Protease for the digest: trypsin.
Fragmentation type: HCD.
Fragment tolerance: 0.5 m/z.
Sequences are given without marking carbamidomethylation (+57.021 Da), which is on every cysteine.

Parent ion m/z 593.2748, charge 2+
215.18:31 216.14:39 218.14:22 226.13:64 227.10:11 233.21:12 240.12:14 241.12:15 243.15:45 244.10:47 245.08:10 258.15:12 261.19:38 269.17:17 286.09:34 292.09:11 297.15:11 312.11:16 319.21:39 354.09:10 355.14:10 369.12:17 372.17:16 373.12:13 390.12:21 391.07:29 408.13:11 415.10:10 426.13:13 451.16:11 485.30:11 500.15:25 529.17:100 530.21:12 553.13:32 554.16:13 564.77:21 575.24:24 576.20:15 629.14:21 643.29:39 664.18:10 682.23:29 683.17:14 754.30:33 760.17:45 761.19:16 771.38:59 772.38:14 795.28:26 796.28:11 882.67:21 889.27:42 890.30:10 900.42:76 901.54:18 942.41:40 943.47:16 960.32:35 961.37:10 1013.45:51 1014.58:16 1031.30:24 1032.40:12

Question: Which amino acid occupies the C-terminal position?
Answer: Lysine, i.e. K.

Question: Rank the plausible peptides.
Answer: NEFLEYENK
Estimated confidence: 0.99

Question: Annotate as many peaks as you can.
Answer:
261.19 y2
390.12 y3
553.13 y4
682.23 y5
795.28 y6
942.41 y7
244.10 b2
391.07 b3
243.15 y2-H2O
372.17 y3-H2O
664.18 y5-H2O
216.14 a2
554.16 y4 M+1
683.17 y5 M+1
943.47 y7 M+1

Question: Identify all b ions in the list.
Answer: b2 and b3.

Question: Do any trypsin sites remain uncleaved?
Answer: No.

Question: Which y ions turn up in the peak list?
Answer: y2, y3, y4, y5, y6 and y7.

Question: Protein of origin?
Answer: Proline-responsive transcriptional activator PutR (putR, P94393), residues 325 to 333.